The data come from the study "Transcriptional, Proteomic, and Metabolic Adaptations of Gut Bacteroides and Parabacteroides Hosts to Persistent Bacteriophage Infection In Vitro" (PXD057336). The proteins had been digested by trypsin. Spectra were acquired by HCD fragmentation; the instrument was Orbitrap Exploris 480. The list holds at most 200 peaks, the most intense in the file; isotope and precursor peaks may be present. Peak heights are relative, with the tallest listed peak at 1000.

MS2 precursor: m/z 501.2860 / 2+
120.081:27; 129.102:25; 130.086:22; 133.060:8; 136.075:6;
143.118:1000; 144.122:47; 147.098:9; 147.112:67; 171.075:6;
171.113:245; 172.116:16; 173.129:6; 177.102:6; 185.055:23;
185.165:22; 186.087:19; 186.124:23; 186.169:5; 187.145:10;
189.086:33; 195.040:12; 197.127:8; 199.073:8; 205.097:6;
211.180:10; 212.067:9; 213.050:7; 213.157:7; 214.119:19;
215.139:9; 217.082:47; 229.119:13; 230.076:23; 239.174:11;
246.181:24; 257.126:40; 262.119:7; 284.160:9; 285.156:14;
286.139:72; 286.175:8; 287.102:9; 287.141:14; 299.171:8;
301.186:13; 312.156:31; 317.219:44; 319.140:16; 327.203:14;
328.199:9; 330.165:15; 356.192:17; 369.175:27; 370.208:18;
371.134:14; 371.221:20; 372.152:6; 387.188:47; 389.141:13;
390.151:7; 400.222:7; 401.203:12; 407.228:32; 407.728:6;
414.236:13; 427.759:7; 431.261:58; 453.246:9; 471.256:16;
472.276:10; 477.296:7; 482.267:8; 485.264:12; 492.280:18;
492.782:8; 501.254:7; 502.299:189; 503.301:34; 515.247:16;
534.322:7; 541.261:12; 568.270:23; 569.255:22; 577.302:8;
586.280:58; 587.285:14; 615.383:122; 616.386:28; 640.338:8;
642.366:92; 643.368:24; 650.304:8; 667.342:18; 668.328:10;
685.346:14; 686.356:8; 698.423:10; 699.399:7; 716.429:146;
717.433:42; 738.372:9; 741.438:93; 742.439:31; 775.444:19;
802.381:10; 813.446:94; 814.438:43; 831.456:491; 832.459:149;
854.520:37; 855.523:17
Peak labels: [(147.112, "y1 +K"), (246.181, "y2 +V"), (317.219, "y3 +A"), (431.261, "y4 +N"), (615.383, "y6 +LA"), (716.429, "y7 +T"), (831.456, "y8 +D"), (171.113, "b2 +GI"), (286.139, "b3 +D"), (387.188, "b4 +T"), (685.346, "b7 +LAN"), (129.102, "y1-H2O"), (130.086, "y1-NH3"), (414.236, "y4-NH3"), (698.423, "y7-H2O"), (699.399, "y7-NH3"), (813.446, "y8-H2O"), (407.228, "y8-H2O 2+"), (369.175, "b4-H2O"), (667.342, "b7-H2O"), (668.328, "b7-NH3"), (738.372, "b8-H2O"), (143.118, "a2"), (492.280, "parent-H2O 2+"), (186.087, "AN internal"), (187.145, "TL-CO internal"), (189.086, "DT-CO internal"), (197.127, "TL-H2O internal"), (199.073, "DT-H2O internal"), (215.139, "TL internal"), (217.082, "DT internal"), (229.119, "ID internal"), (257.126, "ANA internal"), (285.156, "NAV internal"), (286.175, "TLA internal"), (299.171, "LAN internal"), (312.156, "IDT-H2O internal"), (330.165, "IDT internal"), (356.192, "ANAV internal"), (370.208, "LANA internal"), (401.203, "DTLA internal"), (144.122, "a2 iso1"), (172.116, "b2 iso1"), (287.141, "b3 iso1"), (407.728, "y8-H2O 2+ iso1"), (492.782, "parent-H2O 2+ iso1"), (616.386, "y6 iso1"), (686.356, "b7 iso1"), (717.433, "y7 iso1"), (832.459, "y8 iso1")]
Proposed sequence: GIDTLANAVK [firm]
Mods: none
Matched intensity: 72%
Organism: Bacteroides intestinalis
Observed mass: 1000.557 Da
Order taken from the database: G1-I2, L5-A6
Further peaks fit a co-eluting peptide: DNGFNVIVGQRPGK, charge 3, m/z 500.93; its peaks: b2 230.076, y3 301.186, y6 642.366, y7 741.438, y8 854.520